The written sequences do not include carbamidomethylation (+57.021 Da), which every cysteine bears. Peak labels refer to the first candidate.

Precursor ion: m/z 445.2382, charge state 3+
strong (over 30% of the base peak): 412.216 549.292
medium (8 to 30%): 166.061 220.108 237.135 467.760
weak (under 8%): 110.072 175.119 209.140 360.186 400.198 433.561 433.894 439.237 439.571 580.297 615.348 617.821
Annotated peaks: 175.12 is y1 | 615.35 is y5 | 467.76 is y7++ | 549.29 is y8++ | 617.82 is y9++ | 412.22 is y9+++ | 237.14 is b2 | 400.20 is b3 | 360.19 is b5++ | 580.30 is b9++ | 209.14 is a2 | 439.24 is parent-H2O+++ | 110.07 is immonium H | 439.57 is parent-H2O+++ isotope
Peptide: VHYYRPLTER
Certainty: 0.99
Molecular formula: C61H92N18O16
Precursor mass error: -0.8 ppm
Order taken from the database: Y4-R5, P6-E9

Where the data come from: These are HCD spectra. Sample: chemically synthesised peptides.